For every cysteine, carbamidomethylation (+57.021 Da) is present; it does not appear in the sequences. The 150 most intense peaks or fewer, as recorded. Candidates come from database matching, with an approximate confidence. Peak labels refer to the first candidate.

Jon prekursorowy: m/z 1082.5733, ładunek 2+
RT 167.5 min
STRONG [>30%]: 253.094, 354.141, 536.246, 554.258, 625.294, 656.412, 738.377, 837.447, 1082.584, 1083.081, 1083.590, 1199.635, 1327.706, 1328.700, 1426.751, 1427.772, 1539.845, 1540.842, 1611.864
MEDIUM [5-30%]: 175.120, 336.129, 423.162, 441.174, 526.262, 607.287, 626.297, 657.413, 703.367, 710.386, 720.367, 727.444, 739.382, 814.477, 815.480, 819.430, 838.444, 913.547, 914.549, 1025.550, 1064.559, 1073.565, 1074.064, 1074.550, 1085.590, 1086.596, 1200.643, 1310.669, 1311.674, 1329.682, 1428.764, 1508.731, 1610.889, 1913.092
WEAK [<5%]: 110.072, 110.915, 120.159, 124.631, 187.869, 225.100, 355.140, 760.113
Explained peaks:
y1 +R	175.120
y6	656.412
y7 +A	727.444
y8 +S	814.477
y9 +V	913.547
y11 +GD	1085.590
y12 +N	1199.635
y13 +Q	1327.706
y14 +V	1426.751
y15 +L	1539.845
y16 +A	1610.889
b2 +DH	253.094
b3 +T	354.141
b4 +S	441.174
b5 +L	554.258
b6 +A	625.294
b7 +L	738.377
b8 +V	837.447
b15	1508.731
y13-NH3	1310.669
b3-H2O	336.129
b4-H2O	423.162
b5-H2O	536.246
b6-H2O	607.287
b7-H2O	720.367
b8-H2O	819.430
a2	225.100
a5	526.262
a7	710.386
p-H2O++	1073.565
imm H	110.072
b6 iso1	626.297
y6 iso1	657.413
b7 iso1	739.382
y8 iso1	815.480
b8 iso1	838.444
y9 iso1	914.549
p-H2O++ iso1	1074.064
y11 iso1	1086.596
y12 iso1	1200.643
y13-NH3 iso1	1311.674
y13 iso1	1328.700
y15 iso1	1540.842
Possible sequences: {"DHTSLALVQNGDVSAPSAILR": "almost certain, 99%"}
PTMs: none
Chemical formula: C92H154N28O32
Precursor error: +1.7 ppm
Intensity explained: 75%
Precursor neutral mass: 2163.132 Da
Residues whose order the peaks leave open: D1-H2, G11-D12, P16-L20

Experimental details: The sample was taken from Homo sapiens. Experimental condition: strain: HEK293T; material: cells; method: Q Exactive, data-dependent MS/MS. Digested with trypsin. Peptides were fragmented with HCD.